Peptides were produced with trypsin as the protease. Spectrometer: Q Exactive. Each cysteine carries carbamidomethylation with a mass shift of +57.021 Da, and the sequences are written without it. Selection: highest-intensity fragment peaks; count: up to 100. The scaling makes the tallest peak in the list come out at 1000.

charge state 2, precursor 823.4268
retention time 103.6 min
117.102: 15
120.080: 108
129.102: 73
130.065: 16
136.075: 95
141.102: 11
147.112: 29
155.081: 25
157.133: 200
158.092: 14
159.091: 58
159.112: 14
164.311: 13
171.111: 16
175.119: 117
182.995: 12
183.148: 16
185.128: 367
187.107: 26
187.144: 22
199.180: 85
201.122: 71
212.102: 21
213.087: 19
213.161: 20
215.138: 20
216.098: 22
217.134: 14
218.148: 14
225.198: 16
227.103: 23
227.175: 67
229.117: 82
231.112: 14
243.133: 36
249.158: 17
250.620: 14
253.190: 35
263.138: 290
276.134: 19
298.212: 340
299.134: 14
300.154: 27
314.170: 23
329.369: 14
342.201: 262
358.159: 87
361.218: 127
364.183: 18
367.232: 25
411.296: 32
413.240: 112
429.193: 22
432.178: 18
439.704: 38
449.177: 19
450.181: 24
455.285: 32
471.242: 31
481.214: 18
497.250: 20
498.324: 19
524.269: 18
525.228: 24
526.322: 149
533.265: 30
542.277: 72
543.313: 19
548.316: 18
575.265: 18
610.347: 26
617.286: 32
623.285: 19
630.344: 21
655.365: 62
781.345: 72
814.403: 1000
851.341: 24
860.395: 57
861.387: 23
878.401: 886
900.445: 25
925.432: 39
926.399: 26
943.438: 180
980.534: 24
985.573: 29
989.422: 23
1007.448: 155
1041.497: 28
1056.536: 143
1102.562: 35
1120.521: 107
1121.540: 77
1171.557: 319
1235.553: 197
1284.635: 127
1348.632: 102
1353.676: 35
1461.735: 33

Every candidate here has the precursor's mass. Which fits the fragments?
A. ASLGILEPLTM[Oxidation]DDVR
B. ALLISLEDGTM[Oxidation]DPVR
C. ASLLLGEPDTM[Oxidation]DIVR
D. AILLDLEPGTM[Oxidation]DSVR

Selected: D, AILLDLEPGTM[Oxidation]DSVR.

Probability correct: 99%
Explained peaks: 157.13 is a2 | 158.09 is y1-NH3 | 175.12 is y1 | 185.13 is b2 | 298.21 is b3 | 342.20 is int LLD | 358.16 is int DLE | 361.22 is y3 | 411.30 is b4 | 439.70 is y8++ | 455.29 is int ILLD | 471.24 is int LDLE | 498.32 is a5 | 526.32 is b5 | 623.29 is y5 | 781.35 is y7 | 814.40 is y8-CH4SO | 860.40 is y8-H2O | 878.40 is y8 | 989.42 is y9-H2O | 1007.45 is y9 | 1056.54 is y10-CH4SO | 1120.52 is y10 | 1171.56 is y11-CH4SO | 1235.55 is y11 | 1284.64 is y12-CH4SO | 1348.63 is y12 | 1461.74 is y13